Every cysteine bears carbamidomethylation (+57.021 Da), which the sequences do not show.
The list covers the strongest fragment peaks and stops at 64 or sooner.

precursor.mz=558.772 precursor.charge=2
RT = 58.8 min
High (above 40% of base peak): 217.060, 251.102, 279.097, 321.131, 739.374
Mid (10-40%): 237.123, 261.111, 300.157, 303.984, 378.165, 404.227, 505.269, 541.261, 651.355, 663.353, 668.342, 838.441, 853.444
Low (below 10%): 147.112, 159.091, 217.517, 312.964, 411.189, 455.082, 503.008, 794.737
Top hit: DYVAYTWAK [secure]
Mods: none; Calculated monoisotopic mass: 1115.5288 Da; Backbone bonds with an ion: 5 of 8; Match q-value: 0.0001; Measured neutral mass: 1115.529 Da
Explained peaks: 147.11 = y1, 159.09 = imm W, 251.10 = a2, 279.10 = b2, 378.17 = b3, 404.23 = y3, 668.34 = y5, 739.37 = y6, 838.44 = y7

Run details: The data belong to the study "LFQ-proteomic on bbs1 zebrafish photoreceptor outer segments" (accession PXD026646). The origin of the sample is Danio rerio. Recorded for this sample: material: photoreceptor outer segments (retina); genotype: bbs1 knockout; time: adult, 5 months; extract: sucrose gradient enriched outer segments. Protein cleavage by trypsin. Acquired on Q Exactive HF with HCD.